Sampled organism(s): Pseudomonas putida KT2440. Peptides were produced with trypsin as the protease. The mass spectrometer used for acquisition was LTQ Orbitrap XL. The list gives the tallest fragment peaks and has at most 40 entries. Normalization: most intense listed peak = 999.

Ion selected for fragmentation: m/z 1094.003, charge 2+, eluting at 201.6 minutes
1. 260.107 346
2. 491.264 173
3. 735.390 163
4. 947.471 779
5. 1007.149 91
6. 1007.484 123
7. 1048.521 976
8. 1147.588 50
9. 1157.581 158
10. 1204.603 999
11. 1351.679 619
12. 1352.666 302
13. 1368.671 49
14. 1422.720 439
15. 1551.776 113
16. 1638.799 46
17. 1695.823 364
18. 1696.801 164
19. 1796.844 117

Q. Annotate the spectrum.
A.
| m/z | ion |
|---|---|
| 491.264 | y4 |
| 735.390 | y6 +LM |
| 947.471 | y8 +PD |
| 1048.521 | y9 +T |
| 1147.588 | y10 +V |
| 1204.603 | y11 +G |
| 1351.679 | y12 +F |
| 1422.720 | y13 +A |
| 1551.776 | y14 +E |
| 1638.799 | y15 +S |
| 1695.823 | y16 +G |
| 1796.844 | y17 +T |
| 260.107 | b3 +MGA |

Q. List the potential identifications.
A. MGAMTGSEAFGVTPDLMC(cam)IAK
Probability: 0.99

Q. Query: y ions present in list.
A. y4, y6, y8, y9, y10, y11, y12, y13, y14, y15, y16 and y17.

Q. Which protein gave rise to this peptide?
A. Omega-amino acid--pyruvate aminotransferase (PP_0596, Q88Q98), residues 268 to 288.

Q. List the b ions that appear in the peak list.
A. b3.